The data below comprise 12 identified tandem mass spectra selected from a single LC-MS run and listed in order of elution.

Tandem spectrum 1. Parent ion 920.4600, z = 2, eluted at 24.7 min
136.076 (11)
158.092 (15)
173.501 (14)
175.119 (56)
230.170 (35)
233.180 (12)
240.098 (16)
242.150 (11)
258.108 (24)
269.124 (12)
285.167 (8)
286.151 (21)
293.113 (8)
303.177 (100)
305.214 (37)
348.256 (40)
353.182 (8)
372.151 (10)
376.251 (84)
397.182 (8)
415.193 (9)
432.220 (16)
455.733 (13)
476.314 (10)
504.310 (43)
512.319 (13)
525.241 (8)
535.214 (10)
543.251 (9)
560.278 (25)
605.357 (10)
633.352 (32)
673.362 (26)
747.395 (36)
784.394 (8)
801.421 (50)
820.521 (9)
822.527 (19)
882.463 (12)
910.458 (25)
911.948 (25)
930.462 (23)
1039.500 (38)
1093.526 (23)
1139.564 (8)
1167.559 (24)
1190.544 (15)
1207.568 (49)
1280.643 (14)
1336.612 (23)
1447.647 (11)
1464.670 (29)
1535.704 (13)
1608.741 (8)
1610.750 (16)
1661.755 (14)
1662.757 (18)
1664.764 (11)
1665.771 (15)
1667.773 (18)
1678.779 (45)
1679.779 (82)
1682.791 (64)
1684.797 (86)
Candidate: [+304.2071]-AQENYEQLQEQR (almost certain, 99%)
Calculated mass: 1838.9083 Da | Error: -1.6 ppm | Share of listed intensity explained: 66% | From protein: Coiled-coil domain containing 177 (Ccdc177, D4A8V2) | Position in protein: 536-547 | Taxon: Rattus norvegicus
Matched peaks: {"immonium Y": 136.076, "y1-NH3": 158.092, "y1": 175.119, "QE-H2O internal": 240.098, "QL internal": 242.150, "QE internal": 258.108, "y2-H2O": 285.167, "y2-NH3": 286.151, "YE internal": 293.113, "y2": 303.177, "tag ion": 305.214, "a1": 348.256, "QEN internal": 372.151, "b1": 376.251, "y3-NH3": 415.193, "y3": 432.220, "a2": 476.314, "b2": 504.310, "QENY internal": 535.214, "y4-NH3": 543.251, "y4": 560.278, "a3": 605.357, "b3": 633.352, "y5": 673.362, "b4": 747.395, "y6-NH3": 784.394, "y6": 801.421, "a5": 882.463, "b5": 910.458, "parent-NH3^2": 911.948, "y7": 930.462, "b6": 1039.500, "y8": 1093.526, "a7": 1139.564, "b7": 1167.559, "y9-NH3": 1190.544, "y9": 1207.568, "b8": 1280.643, "y10": 1336.612, "y11-NH3": 1447.647, "y11": 1464.670}

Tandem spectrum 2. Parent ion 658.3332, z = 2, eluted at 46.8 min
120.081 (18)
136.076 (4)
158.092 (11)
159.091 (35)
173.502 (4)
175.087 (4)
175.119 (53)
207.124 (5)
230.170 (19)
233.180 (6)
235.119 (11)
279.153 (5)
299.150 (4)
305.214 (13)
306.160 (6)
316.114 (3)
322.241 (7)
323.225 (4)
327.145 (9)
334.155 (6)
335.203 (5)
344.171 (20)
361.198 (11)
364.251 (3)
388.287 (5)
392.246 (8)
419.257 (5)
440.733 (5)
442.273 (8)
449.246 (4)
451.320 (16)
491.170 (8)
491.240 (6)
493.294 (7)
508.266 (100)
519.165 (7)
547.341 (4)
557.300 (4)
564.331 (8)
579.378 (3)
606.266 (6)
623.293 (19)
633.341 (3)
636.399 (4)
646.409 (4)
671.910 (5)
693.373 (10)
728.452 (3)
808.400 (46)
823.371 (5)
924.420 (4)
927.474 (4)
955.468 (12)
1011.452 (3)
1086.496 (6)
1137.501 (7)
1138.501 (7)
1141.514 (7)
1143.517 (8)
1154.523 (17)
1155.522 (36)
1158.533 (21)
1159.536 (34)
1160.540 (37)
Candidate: [+304.2071]-STAEDFWR (almost certain, 99%)
Calculated mass: 1314.6529 Da | Error: -0.8 ppm | Share of listed intensity explained: 54% | From protein: Receptor-type tyrosine-protein phosphatase zeta (Ptprz1, Q62656) | Position in protein: 1807-1814 | Taxon: Rattus norvegicus
Matched peaks: {"immonium F": 120.081, "y1-NH3": 158.092, "immonium W": 159.091, "y1": 175.119, "tag ion": 305.214, "FW-CO internal": 306.160, "AED internal": 316.114, "FW internal": 334.155, "y2-NH3": 344.171, "y2": 361.198, "a1": 364.251, "b1": 392.246, "y3-NH3": 491.240, "b2": 493.294, "y3": 508.266, "b3": 564.331, "y4-NH3": 606.266, "y4": 623.293, "b4": 693.373, "b5": 808.400, "y6": 823.371, "y7": 924.420, "a6": 927.474, "b6": 955.468}

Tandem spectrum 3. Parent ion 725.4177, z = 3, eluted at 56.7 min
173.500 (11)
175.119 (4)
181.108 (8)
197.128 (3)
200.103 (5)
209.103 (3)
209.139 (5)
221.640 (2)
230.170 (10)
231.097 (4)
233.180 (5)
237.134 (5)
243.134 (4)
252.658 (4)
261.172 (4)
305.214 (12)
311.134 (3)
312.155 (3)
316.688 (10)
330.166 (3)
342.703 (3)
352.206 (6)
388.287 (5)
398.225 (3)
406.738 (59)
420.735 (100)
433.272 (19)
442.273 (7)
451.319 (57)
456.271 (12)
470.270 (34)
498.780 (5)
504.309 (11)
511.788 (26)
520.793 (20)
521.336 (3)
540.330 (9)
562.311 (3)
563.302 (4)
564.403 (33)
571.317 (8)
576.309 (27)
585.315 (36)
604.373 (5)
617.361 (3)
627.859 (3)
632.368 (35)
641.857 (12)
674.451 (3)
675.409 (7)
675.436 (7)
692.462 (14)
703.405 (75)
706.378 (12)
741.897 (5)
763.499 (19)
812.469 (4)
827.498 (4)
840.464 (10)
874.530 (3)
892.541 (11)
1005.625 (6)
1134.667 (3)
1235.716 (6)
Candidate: [+304.2071]-QAQAHVTELEAQLK[+304.2071] (almost certain, 99%)
Calculated mass: 2173.2352 Da | Error: -1.8 ppm | Share of listed intensity explained: 77% | From protein: Nuclear mitotic apparatus protein 1 (Numa1, F1LW91) | Position in protein: 662-675 | Taxon: Rattus norvegicus
Matched peaks: {"AH-CO internal": 181.108, "AQ internal": 200.103, "AH internal": 209.103, "HV-CO internal": 209.139, "TE internal": 231.097, "HV internal": 237.134, "EL internal": 243.134, "tag ion": 305.214, "VTE-H2O internal": 312.155, "VTE internal": 330.166, "b5^2": 420.735, "b1": 433.272, "y1": 451.319, "b6^2": 470.270, "b2": 504.309, "b7-H2O^2": 511.788, "b7^2": 520.793, "y2": 564.403, "b8-H2O^2": 576.309, "b8^2": 585.315, "a3": 604.373, "b3": 632.368, "b9^2": 641.857, "y3-H2O": 674.451, "a4": 675.409, "y3-NH3": 675.436, "y3": 692.462, "b4": 703.405, "b10^2": 706.378, "b11^2": 741.897, "y4": 763.499, "a5": 812.469, "b5": 840.464, "y5-H2O": 874.530, "y5": 892.541, "y6": 1005.625, "y7": 1134.667, "y8": 1235.716}

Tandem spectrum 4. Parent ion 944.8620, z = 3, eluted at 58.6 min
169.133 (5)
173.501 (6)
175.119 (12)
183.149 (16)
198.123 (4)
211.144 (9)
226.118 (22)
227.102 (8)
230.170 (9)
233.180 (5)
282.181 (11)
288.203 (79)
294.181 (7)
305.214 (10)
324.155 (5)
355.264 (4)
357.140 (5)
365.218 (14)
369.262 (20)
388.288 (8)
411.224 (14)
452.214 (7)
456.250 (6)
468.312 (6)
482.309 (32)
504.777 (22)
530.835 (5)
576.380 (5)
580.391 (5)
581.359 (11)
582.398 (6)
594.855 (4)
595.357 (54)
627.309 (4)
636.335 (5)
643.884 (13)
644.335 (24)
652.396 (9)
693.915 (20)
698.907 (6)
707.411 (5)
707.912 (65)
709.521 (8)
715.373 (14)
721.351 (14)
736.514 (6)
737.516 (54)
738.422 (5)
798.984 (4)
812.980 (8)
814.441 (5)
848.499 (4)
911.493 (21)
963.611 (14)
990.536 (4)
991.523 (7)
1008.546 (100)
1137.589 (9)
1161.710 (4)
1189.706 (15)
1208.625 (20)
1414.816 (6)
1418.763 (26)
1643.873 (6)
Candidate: [+304.2071]-K[+304.2071]PEPEPQPIAEPPVAPSGDLR (almost certain, 99%)
Calculated mass: 2831.5678 Da | Error: -1.3 ppm | Share of listed intensity explained: 85%
Matched peaks: {"y1": 175.119, "PI-CO internal": 183.149, "PQ-CO internal": 198.123, "PI internal": 211.144, "PQ internal": 226.118, "PE internal": 227.102, "PIA internal": 282.181, "y2": 288.203, "PPV internal": 294.181, "tag ion": 305.214, "PEP internal": 324.155, "PSGD internal": 357.140, "PPVA internal": 365.218, "b1^2": 369.262, "PIAE internal": 411.224, "PEPQ internal": 452.214, "y9^2": 456.250, "b3^2": 482.309, "y10^2": 504.777, "b4^2": 530.835, "b5^2": 595.357, "y6-NH3": 627.309, "PQPIAE internal": 636.335, "b6^2": 643.884, "y6": 644.335, "b7-H2O^2": 698.907, "b7^2": 707.912, "a1": 709.521, "y7": 715.373, "b1": 737.516, "b9^2": 812.980, "y8": 814.441, "b10^2": 848.499, "y9": 911.493, "b3": 963.611, "y10-H2O": 990.536, "y10-NH3": 991.523, "y10": 1008.546, "y11": 1137.589, "a5": 1161.710, "b5": 1189.706, "y12": 1208.625, "b7": 1414.816, "y14": 1418.763, "y16": 1643.873}

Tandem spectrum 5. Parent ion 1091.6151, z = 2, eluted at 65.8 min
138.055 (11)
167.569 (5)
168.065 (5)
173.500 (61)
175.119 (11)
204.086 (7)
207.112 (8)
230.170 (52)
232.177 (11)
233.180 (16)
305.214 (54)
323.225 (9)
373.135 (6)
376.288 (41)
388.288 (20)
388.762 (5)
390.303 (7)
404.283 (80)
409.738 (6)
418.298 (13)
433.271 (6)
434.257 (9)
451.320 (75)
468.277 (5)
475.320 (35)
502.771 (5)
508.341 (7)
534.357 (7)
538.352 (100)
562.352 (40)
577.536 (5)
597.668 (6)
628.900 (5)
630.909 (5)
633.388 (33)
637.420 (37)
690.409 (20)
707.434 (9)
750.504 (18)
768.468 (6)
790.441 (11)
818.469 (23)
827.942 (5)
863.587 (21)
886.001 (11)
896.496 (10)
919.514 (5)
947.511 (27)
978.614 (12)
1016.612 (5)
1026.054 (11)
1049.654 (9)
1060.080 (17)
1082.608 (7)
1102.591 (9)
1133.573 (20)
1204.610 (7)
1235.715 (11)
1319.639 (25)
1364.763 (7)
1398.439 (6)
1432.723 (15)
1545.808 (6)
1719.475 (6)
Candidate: [+304.2071]-VASAGQEGEADLLVSK[+304.2071] (almost certain, 99%)
Calculated mass: 2181.2138 Da | Error: +0.8 ppm | Share of listed intensity explained: 65%
Matched peaks: {"tag ion": 305.214, "GEAD internal": 373.135, "a1": 376.288, "b1": 404.283, "y1": 451.320, "b2": 475.320, "a3": 534.357, "y2": 538.352, "b3": 562.352, "b4": 633.388, "y3": 637.420, "b5": 690.409, "y4": 750.504, "b6": 818.469, "y5": 863.587, "a7": 919.514, "b7": 947.511, "y6": 978.614, "y7": 1049.654, "parent-H2O^2": 1082.608, "b9": 1133.573, "b10": 1204.610, "y9": 1235.715, "b11": 1319.639, "y10": 1364.763, "b12": 1432.723, "b13": 1545.808}

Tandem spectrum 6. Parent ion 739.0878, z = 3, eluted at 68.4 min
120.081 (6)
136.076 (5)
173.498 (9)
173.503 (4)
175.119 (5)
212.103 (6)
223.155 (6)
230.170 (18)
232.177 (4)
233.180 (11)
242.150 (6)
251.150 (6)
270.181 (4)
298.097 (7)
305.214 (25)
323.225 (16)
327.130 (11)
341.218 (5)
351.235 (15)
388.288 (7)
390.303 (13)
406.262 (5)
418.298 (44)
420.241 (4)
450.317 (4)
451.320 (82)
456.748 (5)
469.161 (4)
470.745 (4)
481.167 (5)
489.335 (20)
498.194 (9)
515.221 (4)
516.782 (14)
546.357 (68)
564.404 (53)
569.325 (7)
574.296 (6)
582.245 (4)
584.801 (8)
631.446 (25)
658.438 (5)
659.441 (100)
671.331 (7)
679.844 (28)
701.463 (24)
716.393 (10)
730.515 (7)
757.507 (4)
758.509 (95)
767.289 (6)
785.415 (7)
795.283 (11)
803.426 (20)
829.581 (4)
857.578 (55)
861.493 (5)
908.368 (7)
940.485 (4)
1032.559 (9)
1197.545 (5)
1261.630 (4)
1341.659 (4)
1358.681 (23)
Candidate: [+304.2071]-LAGIVVPNDGNC[+57.0215]HLK[+304.2071] (almost certain, 99%)
Calculated mass: 2214.2440 Da | Error: -1.1 ppm | Share of listed intensity explained: 79% | From protein: Integrin beta (Itgb8, A0ABK0L719) | Position in protein: 296-310 | Taxon: Rattus norvegicus
Matched peaks: {"PN internal": 212.103, "HL-CO internal": 223.155, "AGI internal": 242.150, "HL internal": 251.150, "GIV internal": 270.181, "C[+57.0215]H internal": 298.097, "tag ion": 305.214, "PND internal": 327.130, "AGIV internal": 341.218, "y3^2": 351.235, "a1": 390.303, "b1": 418.298, "y1": 451.320, "GNC[+57.0215]H internal": 469.161, "b2": 489.335, "PNDGN internal": 498.194, "y6^2": 516.782, "b3": 546.357, "y2": 564.404, "y7^2": 574.296, "a4": 631.446, "b4": 659.441, "y9-NH3^2": 671.331, "y9^2": 679.844, "y3": 701.463, "a5": 730.515, "b5": 758.509, "a6": 829.581, "b6": 857.578, "y4": 861.493, "y6": 1032.559, "y8": 1261.630, "y9-NH3": 1341.659, "y9": 1358.681}

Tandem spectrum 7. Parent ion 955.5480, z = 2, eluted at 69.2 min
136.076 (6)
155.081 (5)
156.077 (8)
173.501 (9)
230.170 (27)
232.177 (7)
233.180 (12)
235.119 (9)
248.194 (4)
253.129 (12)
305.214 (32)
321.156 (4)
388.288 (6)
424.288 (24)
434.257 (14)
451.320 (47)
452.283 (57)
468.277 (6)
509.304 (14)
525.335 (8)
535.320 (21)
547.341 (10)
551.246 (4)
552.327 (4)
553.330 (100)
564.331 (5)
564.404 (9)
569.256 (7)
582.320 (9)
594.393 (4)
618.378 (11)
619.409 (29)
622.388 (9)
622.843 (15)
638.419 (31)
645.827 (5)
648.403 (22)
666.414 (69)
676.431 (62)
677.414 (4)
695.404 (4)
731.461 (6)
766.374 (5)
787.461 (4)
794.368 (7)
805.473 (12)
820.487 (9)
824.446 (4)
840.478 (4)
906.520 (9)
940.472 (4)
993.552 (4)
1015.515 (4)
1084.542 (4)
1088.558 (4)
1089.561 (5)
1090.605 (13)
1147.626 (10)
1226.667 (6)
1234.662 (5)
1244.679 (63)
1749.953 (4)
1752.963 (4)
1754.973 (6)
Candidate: [+304.2071]-FTLPGPSTEGPAK[+304.2071] (almost certain, 99%)
Calculated mass: 1909.0806 Da | Error: +0.4 ppm | Share of listed intensity explained: 71%
Matched peaks: {"PG internal": 155.081, "tag ion": 305.214, "a1": 424.288, "y1": 451.320, "b1": 452.283, "a2": 525.335, "b2-H2O": 535.320, "b2": 553.330, "PGPSTE internal": 569.256, "y3": 619.409, "y10^2": 622.843, "a3": 638.419, "b3-H2O": 648.403, "b3": 666.414, "y4": 676.431, "y5-H2O": 787.461, "y5": 805.473, "b5": 820.487, "y6": 906.520, "y7": 993.552, "y8": 1090.605, "y9": 1147.626, "y10-H2O": 1226.667, "b9": 1234.662, "y10": 1244.679}

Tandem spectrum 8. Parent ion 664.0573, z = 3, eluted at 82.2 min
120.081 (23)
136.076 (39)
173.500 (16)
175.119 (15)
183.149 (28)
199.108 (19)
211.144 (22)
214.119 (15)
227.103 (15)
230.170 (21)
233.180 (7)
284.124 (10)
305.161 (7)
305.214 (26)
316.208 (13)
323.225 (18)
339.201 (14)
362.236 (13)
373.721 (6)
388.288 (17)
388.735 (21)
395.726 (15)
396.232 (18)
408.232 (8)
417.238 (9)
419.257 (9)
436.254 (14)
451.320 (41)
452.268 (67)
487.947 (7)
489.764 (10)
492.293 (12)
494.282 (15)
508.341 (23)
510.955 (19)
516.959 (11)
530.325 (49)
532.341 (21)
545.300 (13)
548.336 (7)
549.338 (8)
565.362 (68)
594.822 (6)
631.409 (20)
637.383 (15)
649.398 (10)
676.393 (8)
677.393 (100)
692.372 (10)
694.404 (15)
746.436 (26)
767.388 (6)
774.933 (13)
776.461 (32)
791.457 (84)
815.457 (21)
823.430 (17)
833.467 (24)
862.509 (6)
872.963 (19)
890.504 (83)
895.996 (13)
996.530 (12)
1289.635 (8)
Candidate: [+304.2071]-GPAFVNPLVPENK[+304.2071] (almost certain, 99%)
Calculated mass: 1989.1544 Da | Error: -2.2 ppm | Share of listed intensity explained: 43% | From protein: Acyl-CoA thioesterase 9 (Acot9, F7ETS0) | Position in protein: 218-230 | Taxon: Rattus norvegicus
Matched peaks: {"immonium F": 120.081, "tag ion": 305.214, "b1": 362.236, "y4^2": 396.232, "y1": 451.320, "b3": 530.325, "y2-NH3": 548.336, "y2": 565.362, "a4": 649.398, "y3-H2O": 676.393, "b4": 677.393, "y3": 694.404, "b5": 776.461, "y4": 791.457, "a6": 862.509, "b6": 890.504}

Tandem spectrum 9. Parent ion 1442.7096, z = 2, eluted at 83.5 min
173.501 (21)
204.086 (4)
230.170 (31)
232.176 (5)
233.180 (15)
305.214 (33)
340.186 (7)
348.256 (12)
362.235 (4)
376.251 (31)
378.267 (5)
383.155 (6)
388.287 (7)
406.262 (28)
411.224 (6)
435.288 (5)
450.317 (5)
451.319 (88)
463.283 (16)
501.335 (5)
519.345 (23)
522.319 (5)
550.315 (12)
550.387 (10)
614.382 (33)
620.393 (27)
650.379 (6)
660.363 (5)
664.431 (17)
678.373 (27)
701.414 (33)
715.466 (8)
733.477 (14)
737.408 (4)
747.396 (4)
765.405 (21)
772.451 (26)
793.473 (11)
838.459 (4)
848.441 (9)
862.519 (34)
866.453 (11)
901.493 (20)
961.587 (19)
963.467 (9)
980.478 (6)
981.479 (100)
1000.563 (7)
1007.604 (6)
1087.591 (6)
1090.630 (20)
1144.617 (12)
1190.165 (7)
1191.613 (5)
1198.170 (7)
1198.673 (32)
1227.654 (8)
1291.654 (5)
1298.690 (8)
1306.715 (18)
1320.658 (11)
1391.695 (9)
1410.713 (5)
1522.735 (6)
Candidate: [+304.2071]-ASSQSTDPLEAMAM[+15.9949]GSVEASYK[+304.2071] (almost certain, 98%)
Calculated mass: 2883.4127 Da | Error: -2.8 ppm | Share of listed intensity explained: 60%
Matched peaks: {"tag ion": 305.214, "PLE internal": 340.186, "a1": 348.256, "b1": 376.251, "PLEA internal": 411.224, "a2": 435.288, "y1": 451.319, "b2": 463.283, "a3": 522.319, "b3": 550.315, "y2": 614.382, "a4": 650.379, "b4-H2O": 660.363, "b4": 678.373, "y3": 701.414, "a5": 737.408, "b5-H2O": 747.396, "b5": 765.405, "y4": 772.451, "a6": 838.459, "b6-H2O": 848.441, "b6": 866.453, "y5": 901.493, "b7-H2O": 963.467, "b7": 981.479, "y6": 1000.563, "y7": 1087.591, "y8": 1144.617, "b9": 1191.613, "y9-CH4SO": 1227.654, "y9": 1291.654, "y10-CH4SO": 1298.690, "b10": 1320.658, "b11": 1391.695, "parent-CH4SO^2": 1410.713, "b12": 1522.735}

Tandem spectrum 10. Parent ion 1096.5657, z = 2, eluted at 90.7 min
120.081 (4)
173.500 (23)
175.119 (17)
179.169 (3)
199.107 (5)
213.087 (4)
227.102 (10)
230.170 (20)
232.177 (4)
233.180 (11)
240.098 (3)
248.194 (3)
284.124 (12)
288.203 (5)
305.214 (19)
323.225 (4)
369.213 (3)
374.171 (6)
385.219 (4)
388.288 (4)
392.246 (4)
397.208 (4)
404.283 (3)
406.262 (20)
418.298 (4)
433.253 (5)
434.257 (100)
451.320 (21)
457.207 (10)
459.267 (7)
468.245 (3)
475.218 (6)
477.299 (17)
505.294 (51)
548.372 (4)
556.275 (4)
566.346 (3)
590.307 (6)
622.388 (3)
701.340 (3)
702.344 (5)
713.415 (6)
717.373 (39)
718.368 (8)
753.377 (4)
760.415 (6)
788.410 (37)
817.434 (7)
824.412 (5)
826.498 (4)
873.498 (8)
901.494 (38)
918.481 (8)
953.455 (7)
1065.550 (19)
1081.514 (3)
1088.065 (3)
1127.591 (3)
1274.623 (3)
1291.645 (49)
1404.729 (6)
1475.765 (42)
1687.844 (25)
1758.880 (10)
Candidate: [+304.2071]-EAPDALPEFTVQMGNLR (almost certain, 99%)
Calculated mass: 2191.1268 Da | Error: -4.5 ppm | Share of listed intensity explained: 78% | From protein: Plexin-B1 (Plxnb1, D3ZDX5) | Position in protein: 1439-1455 | Taxon: Rattus norvegicus
Matched peaks: {"immonium F": 120.081, "y1": 175.119, "PE-CO internal": 199.107, "PD internal": 213.087, "PE internal": 227.102, "APD internal": 284.124, "y2": 288.203, "tag ion": 305.214, "PEF internal": 374.171, "y3-NH3": 385.219, "PDAL internal": 397.208, "a1": 406.262, "b1": 434.257, "y4": 459.267, "PEFT internal": 475.218, "a2": 477.299, "b2": 505.294, "y5": 590.307, "y6-NH3": 701.340, "PEFTVQ internal": 702.344, "b4": 717.373, "y6": 718.368, "a5": 760.415, "b5": 788.410, "y7": 817.434, "a6": 873.498, "b6": 901.494, "y8": 918.481, "y9": 1065.550, "parent-NH3^2": 1088.065, "b8": 1127.591, "y11-NH3": 1274.623, "y11": 1291.645, "y12": 1404.729, "y13": 1475.765, "y15": 1687.844, "y16": 1758.880}

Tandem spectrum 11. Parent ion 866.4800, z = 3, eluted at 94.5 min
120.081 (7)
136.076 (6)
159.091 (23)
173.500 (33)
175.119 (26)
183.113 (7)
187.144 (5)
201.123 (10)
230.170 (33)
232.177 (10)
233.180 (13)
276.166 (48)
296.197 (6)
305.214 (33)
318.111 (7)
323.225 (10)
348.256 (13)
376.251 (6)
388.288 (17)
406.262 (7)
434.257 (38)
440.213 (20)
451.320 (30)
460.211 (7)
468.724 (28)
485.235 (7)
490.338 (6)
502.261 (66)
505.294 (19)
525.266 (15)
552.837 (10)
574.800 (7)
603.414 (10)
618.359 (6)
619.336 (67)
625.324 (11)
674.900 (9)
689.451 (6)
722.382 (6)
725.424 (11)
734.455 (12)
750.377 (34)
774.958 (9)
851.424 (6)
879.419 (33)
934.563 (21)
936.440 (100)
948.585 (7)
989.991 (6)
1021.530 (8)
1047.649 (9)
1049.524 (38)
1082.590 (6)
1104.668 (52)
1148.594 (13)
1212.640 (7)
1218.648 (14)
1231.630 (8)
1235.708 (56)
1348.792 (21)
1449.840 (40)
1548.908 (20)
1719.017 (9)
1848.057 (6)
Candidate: [+304.2071]-EANMEGIVTIMGLK[+304.2071]PETR (almost certain, 99%)
Calculated mass: 2596.4214 Da | Error: -1.2 ppm | Share of listed intensity explained: 72% | From protein: Neural cell adhesion molecule 1 (Ncam1, P13596) | Position in protein: 565-582 | Taxon: Rattus norvegicus
Matched peaks: {"y1": 175.119, "VT-H2O internal": 183.113, "VT internal": 201.123, "y2": 276.166, "tag ion": 305.214, "MEG internal": 318.111, "a1": 406.262, "b1": 434.257, "y4-NH3": 485.235, "y4": 502.261, "b2": 505.294, "y7^2": 552.837, "GLK[+304.2071] internal": 603.414, "y8^2": 618.359, "b3": 619.336, "y9^2": 674.900, "a4": 722.382, "y10^2": 725.424, "MGLK[+304.2071] internal": 734.455, "b4": 750.377, "y11^2": 774.958, "a5": 851.424, "b5": 879.419, "y5": 934.563, "b6": 936.440, "a7": 1021.530, "y6": 1047.649, "b7": 1049.524, "y17^2": 1082.590, "y7": 1104.668, "b8": 1148.594, "b9-H2O": 1231.630, "y8": 1235.708, "y9": 1348.792, "y10": 1449.840, "y11": 1548.908, "y13": 1719.017, "y14": 1848.057}

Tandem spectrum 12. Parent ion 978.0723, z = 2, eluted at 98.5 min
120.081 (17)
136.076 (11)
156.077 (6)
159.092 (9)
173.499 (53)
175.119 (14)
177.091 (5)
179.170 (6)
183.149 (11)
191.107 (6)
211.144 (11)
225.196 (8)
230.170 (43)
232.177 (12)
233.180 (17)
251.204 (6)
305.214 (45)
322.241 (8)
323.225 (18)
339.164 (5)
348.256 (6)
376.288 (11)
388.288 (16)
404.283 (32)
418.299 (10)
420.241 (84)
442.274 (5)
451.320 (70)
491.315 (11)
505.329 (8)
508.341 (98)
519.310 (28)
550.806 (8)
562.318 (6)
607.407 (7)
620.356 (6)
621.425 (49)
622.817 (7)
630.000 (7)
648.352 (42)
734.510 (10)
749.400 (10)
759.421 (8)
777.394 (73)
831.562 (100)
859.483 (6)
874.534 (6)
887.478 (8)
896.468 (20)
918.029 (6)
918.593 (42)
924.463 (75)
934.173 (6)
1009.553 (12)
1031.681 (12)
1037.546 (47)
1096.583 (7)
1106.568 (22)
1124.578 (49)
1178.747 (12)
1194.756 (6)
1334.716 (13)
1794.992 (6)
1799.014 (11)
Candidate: [+304.2071]-DVEEFLSPLLGK[+304.2071] (almost certain, 99%)
Calculated mass: 1954.1272 Da | Error: +1.4 ppm | Share of listed intensity explained: 70% | From protein: Large ribosomal subunit protein mL49 (Mrpl49, A0A8I6AG94) | Position in protein: 250-261 | Taxon: Rattus norvegicus
Matched peaks: {"immonium F": 120.081, "PL-CO internal": 183.149, "PL internal": 211.144, "tag ion": 305.214, "b1": 420.241, "y1": 451.320, "a2": 491.315, "y2": 508.341, "b2": 519.310, "a3": 620.356, "y3": 621.425, "b3": 648.352, "y4": 734.510, "a4": 749.400, "b4": 777.394, "y5": 831.562, "a5": 896.468, "y6": 918.593, "b5": 924.463, "a6": 1009.553, "y7": 1031.681, "b6": 1037.546, "a7": 1096.583, "b7-H2O": 1106.568, "b7": 1124.578, "y8": 1178.747, "b9": 1334.716}

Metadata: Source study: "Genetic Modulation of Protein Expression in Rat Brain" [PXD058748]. The sample was taken from Rattus norvegicus. Experimental condition: material: whole brain. Protein digestion was performed with trypsin. Fragmentation by HCD; spectra measured on Orbitrap Fusion.